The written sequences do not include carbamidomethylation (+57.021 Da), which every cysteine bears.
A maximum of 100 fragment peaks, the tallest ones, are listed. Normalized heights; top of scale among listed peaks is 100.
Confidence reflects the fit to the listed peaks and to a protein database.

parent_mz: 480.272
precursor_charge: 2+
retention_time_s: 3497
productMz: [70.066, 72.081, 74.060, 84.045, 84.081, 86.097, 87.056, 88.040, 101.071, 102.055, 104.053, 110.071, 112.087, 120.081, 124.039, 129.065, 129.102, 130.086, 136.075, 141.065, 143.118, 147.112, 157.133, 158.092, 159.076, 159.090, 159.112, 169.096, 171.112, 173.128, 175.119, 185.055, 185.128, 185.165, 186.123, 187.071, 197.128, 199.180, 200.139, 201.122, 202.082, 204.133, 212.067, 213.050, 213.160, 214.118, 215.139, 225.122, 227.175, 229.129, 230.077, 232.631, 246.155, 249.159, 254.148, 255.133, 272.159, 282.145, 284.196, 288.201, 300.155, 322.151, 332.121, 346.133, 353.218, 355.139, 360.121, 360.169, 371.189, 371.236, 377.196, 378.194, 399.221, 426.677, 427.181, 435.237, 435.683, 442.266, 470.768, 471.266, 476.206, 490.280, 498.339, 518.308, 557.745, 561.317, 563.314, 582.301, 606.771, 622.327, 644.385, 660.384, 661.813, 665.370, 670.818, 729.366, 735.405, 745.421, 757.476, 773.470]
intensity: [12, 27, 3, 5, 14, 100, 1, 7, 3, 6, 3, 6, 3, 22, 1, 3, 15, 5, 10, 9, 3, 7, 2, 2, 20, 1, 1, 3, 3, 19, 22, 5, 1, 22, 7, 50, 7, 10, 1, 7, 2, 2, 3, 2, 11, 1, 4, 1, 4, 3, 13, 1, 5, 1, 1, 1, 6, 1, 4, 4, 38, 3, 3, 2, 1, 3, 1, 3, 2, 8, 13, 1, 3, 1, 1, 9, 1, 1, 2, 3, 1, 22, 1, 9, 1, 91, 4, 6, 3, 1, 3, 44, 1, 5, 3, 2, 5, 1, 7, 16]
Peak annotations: {"175.119": "y1 +R", "246.155": "y2 +A", "377.196": "y3 +M", "490.280": "y4 +L", "561.317": "y5 +A", "660.384": "y6 +V", "773.470": "y7 +L", "187.071": "b2 +GE", "300.155": "b3 +L", "399.221": "b4 +V", "158.092": "y1-NH3", "229.129": "y2-NH3", "360.169": "y3-NH3", "282.145": "b3-H2O", "159.076": "a2", "272.159": "a3", "471.266": "prec-H2O^2+", "143.118": "internal VA-CO", "157.133": "internal AL-CO", "171.112": "internal VA", "185.128": "internal AL", "185.165": "internal LV-CO", "213.160": "internal LV", "284.196": "internal LVA", "72.081": "imm V", "84.045": "imm E-H2O", "86.097": "imm L/I", "102.055": "imm E", "104.053": "imm M", "112.087": "imm R-NH3"}
Proposed peptides:
1. GELVALMAR (confidence 0.99)
Mods: none
Elemental formula: C41H74N12O12S
Monoisotopic mass: 958.5270 Da
Backbone bonds with an ion: 7 of 8
Precursor neutral mass: 958.529 Da
Order taken from the database: G1-E2

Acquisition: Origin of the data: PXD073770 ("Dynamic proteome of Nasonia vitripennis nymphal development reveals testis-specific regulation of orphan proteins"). In terms of species, the sample is from Nasonia vitripennis. Proteins were proteolysed with trypsin. Source instrument: Q Exactive HF.